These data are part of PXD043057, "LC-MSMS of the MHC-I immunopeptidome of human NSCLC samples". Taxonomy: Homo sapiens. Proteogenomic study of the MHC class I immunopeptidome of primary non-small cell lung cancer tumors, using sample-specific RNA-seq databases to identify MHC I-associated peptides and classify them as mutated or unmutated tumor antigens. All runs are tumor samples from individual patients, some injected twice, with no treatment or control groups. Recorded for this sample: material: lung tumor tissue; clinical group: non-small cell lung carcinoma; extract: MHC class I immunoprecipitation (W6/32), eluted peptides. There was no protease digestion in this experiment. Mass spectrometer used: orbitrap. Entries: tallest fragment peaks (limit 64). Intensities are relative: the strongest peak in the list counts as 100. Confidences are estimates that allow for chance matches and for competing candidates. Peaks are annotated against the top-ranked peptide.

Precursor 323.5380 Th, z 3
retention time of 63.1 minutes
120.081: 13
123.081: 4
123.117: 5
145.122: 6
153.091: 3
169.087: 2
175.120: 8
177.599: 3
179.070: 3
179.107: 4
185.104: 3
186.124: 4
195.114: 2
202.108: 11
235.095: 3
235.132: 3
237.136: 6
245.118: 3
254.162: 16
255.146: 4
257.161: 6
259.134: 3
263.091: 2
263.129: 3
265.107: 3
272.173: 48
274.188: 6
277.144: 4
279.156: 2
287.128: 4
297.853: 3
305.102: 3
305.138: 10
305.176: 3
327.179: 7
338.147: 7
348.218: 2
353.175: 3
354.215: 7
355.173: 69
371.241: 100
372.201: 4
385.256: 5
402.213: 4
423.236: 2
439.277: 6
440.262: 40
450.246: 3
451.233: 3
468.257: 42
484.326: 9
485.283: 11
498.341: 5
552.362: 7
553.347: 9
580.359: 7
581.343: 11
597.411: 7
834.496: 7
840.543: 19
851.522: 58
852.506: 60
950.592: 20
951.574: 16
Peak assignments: 274.19 = y2; 371.24 = y3; 186.12 = y3 2+; 484.33 = y4; 597.41 = y5; 840.54 = y7; 372.20 = b3; 485.28 = b4; 348.22 = b6 2+; 851.52 = b7; 257.16 = y2-NH3; 354.22 = y3-NH3; 355.17 = b3-NH3; 177.60 = b3-H2O 2+; 468.26 = b4-NH3; 580.36 = b5-H2O; 581.34 = b5-NH3; 834.50 = b7-NH3; 254.16 = int PR
Shortlist:
1) QSRLLPRV: 99%
Modifications: none
Calculated mass: 967.5927 Da
Error: -0.5 ppm
Intensity explained: 51%
Bonds covered: 6 of 7